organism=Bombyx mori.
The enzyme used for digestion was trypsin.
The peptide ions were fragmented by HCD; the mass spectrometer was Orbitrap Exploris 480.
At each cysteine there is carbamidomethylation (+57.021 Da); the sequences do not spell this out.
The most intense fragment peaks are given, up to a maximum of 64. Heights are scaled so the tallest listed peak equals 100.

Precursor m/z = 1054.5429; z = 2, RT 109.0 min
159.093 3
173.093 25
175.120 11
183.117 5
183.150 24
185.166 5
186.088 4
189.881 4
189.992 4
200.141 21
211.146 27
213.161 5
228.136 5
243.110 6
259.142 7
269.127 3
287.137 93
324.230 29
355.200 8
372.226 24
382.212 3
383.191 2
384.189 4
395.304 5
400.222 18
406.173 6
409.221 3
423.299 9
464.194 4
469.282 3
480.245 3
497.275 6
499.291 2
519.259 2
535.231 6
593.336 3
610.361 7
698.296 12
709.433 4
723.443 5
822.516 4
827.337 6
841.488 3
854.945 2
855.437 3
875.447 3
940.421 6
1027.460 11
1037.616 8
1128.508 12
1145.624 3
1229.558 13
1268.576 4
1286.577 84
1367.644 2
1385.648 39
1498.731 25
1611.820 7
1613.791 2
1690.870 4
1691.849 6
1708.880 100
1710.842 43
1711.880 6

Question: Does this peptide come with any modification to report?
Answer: No, nothing to report.

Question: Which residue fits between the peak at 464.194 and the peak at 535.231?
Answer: For a gap of 71.037, the match is alanine (A), with residue mass 71.037.

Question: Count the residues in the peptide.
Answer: It has 19 residues.

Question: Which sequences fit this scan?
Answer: TANIPILVGTTSLEYACER (99%)

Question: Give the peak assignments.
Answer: b2 = 173.093; y1 = 175.120; internal IP-CO = 183.150; internal LV-CO = 185.166; internal AN = 186.088; internal NI-CO = 200.141; internal IP = 211.146; internal LV = 213.161; internal NI = 228.136; a3 = 259.142; b3-H2O = 269.127; b3 = 287.137; internal IPI = 324.230; a4 = 372.226; b4-H2O = 382.212; b4-NH3 = 383.191; b4 = 400.222; internal PILV = 423.299; y3 = 464.194; a5 = 469.282; b5-NH3 = 480.245; b5 = 497.275; y4 = 535.231; b6-NH3 = 593.336; b6 = 610.361; y5 = 698.296; b7 = 723.443; b8 = 822.516; y6 = 827.337; y15++ = 854.945; y7 = 940.421; y8 = 1027.460; y9 = 1128.508; y10 = 1229.558; y11-H2O = 1268.576; y11 = 1286.577; y12-H2O = 1367.644; y12 = 1385.648; y13 = 1498.731; y14 = 1611.820; y15-H2O = 1690.870; y15-NH3 = 1691.849; y15 = 1708.880

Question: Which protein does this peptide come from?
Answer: Carboxylesterase type B domain-containing protein (733006, A0A8R2M7F2), residues 412 to 430 (other genes whose proteins hold it: 3).

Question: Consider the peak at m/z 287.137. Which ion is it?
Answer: For m/z 287.137, the assignment is b3: the first 3 residues (TAN), charge 1+.